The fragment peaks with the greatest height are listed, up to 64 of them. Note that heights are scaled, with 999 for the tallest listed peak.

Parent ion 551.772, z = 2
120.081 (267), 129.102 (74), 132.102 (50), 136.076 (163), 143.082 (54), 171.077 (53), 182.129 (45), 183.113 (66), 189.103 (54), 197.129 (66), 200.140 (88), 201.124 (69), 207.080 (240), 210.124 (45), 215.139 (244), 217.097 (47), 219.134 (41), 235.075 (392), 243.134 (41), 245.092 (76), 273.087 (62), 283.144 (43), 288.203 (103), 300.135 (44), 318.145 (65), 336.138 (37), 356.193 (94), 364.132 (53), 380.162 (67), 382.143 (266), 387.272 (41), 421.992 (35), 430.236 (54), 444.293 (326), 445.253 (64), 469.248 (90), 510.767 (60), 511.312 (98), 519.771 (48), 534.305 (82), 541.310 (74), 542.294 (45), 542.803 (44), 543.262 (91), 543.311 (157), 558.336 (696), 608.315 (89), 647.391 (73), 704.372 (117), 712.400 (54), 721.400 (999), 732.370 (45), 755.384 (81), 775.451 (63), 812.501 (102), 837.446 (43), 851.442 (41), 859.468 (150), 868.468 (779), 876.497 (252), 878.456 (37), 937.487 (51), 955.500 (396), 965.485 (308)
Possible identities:
- M[+15.9949]SFYNGVRI: 0.99
Modified residues: oxidation on M1
Molecular formula: C49H75N13O14S
Calculated monoisotopic mass: 1101.5277 Da
Backbone bonds with an ion: 8 of 8
From protein: Histone-lysine N-methyltransferase SETD7 (SETD7, Q8WTS6)
Residues: 242-250
Species: Homo sapiens
Assignments:
mz,ion
120.081,imm(F)
132.102,y1
136.076,imm(Y)
171.077,b2-64
207.080,a2
235.075,b2
288.203,y2
318.145,b3-64
364.132,b3-18
382.143,b3
387.272,y3
444.293,y4
469.248,y8-18(2+)
519.771,precursor-64(2+)
541.310,y5-17
543.262,precursor-17(2+)
558.336,y5
704.372,y6-17
721.400,y6
851.442,y7-17
868.468,y7
937.487,y8-18
955.500,y8

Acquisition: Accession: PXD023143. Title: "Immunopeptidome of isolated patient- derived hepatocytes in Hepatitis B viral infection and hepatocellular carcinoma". The sample under study is from Homo sapiens. Sample conditions: extract: HLA-I bound peptides (immunoprecipitation). No digest: the peptides were measured without adding a protease. These are HCD spectra acquired on Orbitrap Fusion Lumos.